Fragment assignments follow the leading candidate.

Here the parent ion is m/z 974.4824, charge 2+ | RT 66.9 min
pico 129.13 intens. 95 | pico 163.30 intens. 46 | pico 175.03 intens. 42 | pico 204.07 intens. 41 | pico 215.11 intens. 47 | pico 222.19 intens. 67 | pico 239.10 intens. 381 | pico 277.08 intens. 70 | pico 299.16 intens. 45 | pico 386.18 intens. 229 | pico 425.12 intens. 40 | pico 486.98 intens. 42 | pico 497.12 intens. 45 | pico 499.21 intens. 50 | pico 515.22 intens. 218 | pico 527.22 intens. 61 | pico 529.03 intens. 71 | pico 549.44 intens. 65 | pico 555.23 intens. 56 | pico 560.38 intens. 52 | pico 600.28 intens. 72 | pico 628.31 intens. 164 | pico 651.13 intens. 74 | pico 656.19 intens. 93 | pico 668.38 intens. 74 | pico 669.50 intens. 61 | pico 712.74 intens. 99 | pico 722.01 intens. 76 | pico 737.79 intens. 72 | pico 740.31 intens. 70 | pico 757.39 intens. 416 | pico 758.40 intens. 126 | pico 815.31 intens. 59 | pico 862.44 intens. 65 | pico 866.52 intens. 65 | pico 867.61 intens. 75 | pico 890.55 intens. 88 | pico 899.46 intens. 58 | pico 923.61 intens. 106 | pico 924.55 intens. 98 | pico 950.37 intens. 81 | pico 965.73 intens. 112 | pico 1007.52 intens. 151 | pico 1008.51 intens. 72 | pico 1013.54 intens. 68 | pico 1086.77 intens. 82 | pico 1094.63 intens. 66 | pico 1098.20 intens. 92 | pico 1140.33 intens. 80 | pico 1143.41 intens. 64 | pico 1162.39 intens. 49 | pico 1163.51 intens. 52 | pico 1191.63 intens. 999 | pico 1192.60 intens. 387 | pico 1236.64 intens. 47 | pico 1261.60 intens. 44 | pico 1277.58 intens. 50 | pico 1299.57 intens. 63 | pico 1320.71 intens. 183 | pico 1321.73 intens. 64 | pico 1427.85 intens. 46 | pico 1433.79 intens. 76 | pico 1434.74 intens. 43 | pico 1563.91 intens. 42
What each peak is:
y1+ +R	175.03
y9+	1007.52
y10+ +S	1094.63
y11+ +P	1191.63
y12+ +E	1320.71
y13+ +L	1433.79
b2+ +TH	239.10
b3+ +F	386.18
b4+ +E	515.22
b5+ +L	628.31
b6+ +E	757.39
b4-H2O+	497.12
b6-NH3+	740.31
a5+	600.28
precursor-H2O++	965.73
b6+ isotope	758.40
y9+ isotope	1008.51
y11+ isotope	1192.60
y12+ isotope	1321.73
y13+ isotope	1434.74
Potential peptides:
  THFELEPSPPYGLGFTR (prob. 0.99)
PTMs: none
Chemical formula: C91H130N22O26
Calculated monoisotopic mass: 1946.9527 Da
Precursor mass error: -1.2 ppm
Explained intensity: 58%
Bond coverage: 8 of 16
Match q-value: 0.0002
Species: Mus musculus
Precursor neutral mass: 1946.950 Da
Stretches of unproven order: T1-H2, P9-T16

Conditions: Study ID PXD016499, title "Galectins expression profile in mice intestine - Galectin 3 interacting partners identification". Sample organism: Mus musculus. Sample conditions: strain: C57BL/6; material: jejunum enterocytes. The protein sample was treated with trypsin for digestion. Fragmented using HCD. Fragment tolerance: 0.5 m/z.